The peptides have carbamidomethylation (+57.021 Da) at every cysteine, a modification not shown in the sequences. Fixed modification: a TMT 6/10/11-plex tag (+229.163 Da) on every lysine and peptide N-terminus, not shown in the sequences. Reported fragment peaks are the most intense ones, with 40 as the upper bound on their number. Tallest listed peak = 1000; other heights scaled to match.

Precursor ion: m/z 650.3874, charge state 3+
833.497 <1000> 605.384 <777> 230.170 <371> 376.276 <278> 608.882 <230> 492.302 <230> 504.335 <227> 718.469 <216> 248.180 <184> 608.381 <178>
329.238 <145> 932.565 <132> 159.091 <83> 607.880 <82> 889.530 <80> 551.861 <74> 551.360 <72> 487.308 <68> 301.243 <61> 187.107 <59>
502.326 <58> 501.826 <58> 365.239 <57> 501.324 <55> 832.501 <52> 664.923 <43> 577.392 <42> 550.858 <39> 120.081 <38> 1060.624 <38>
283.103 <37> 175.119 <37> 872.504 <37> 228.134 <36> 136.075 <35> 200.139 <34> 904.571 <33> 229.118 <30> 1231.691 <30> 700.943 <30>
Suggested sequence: VYLLDVQGNITQK
Conf.: 0.99
Also possible: none found
Formula: C83[13C]8H151N19[15N]2O25
Cleavages seen: 11 of 12
Precursor neutral mass: 1948.140 Da
Order not shown by the fragments: I10-T11
Assignments: b5 (833.497), b3 (605.384), cleaved tag (230.170), y1 (376.276), b2 (492.302), y2 (504.335), b4 (718.469), b1 (329.238), b6 (932.565), y6 (889.530), y2-17 (487.308), a1 (301.243), y5 (832.501), a3 (577.392), b7 (1060.624), y6-17 (872.504), internal VQ (228.134), imm. Y (136.075), internal VQ-28 (200.139), a6 (904.571), internal LD (229.118), b9 (1231.691)

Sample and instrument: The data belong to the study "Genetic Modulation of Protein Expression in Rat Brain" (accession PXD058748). Species sampled: Rattus norvegicus. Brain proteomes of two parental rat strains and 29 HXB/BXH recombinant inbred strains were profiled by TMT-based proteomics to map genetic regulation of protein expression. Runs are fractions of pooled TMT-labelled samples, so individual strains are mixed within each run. Protein digestion was performed with trypsin. Fragmentation: HCD; instrument: Orbitrap Fusion.